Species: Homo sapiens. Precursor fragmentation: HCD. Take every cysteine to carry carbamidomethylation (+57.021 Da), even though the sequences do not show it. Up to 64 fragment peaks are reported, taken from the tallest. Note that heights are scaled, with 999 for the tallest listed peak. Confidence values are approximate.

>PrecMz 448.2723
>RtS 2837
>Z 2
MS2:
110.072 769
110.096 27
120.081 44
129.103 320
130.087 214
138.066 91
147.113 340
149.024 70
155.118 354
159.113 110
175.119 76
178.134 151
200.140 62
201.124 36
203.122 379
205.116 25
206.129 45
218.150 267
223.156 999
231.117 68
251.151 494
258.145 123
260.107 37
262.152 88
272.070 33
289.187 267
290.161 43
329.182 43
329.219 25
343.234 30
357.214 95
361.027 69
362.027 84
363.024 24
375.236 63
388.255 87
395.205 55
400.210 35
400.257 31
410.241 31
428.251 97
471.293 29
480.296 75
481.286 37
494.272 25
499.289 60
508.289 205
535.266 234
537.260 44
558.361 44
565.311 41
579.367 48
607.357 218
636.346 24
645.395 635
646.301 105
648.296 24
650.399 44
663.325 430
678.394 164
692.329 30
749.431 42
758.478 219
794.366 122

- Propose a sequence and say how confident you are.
  HISGLVAAK, probability 99%

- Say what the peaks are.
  {"imm. H": 110.072, "y1-18": 129.103, "y1-17": 130.087, "y1": 147.113, "y2-18": 200.140, "y2-17": 201.124, "y2": 218.150, "a2": 223.156, "b2": 251.151, "int ISG": 258.145, "y3": 289.187, "int SGLV": 357.214, "y4": 388.255, "b4": 395.205, "a5": 480.296, "b5": 508.289, "y6": 558.361, "b6": 607.357, "y7": 645.395, "a7": 650.399, "b7": 678.394, "b8": 749.431, "y8": 758.478}

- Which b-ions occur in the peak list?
  b2, b4, b5, b6, b7 and b8.

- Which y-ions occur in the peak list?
  y1, y2, y3, y4, y6, y7 and y8.

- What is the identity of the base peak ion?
  m/z 223.156, ion a2, the first 2 residues (HI), charge 1+, minus CO.